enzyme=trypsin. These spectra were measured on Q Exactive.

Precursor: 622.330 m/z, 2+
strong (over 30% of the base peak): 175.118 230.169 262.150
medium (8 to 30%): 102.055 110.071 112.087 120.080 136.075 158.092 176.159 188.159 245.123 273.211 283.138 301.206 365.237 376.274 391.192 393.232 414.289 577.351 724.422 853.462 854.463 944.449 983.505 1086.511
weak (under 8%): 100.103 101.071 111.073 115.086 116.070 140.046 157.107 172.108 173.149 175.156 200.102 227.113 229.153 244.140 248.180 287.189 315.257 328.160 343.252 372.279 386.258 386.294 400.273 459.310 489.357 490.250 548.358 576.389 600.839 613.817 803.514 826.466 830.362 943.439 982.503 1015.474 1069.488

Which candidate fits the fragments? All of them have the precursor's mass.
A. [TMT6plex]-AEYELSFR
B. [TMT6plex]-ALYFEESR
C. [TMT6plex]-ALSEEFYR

[TMT6plex]-ALYFEESR, candidate B.

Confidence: very strong, 99%
Matched peaks:
175.118 → y1+ +R
262.150 → y2+ +S
391.192 → y3+ +E
830.362 → y6+ +YFE
943.439 → y7+ +L
301.206 → b1+ +[TMT6plex]-A
414.289 → b2+ +L
577.351 → b3+ +Y
724.422 → b4+ +F
853.462 → b5+ +E
982.503 → b6+ +E
157.107 → y1-H2O+
158.092 → y1-NH3+
244.140 → y2-H2O+
245.123 → y2-NH3+
273.211 → a1+
386.294 → a2+
613.817 → p-NH3++
102.055 → immonium E
112.087 → immonium R-NH3
120.080 → immonium F
136.075 → immonium Y
230.169 → tag ion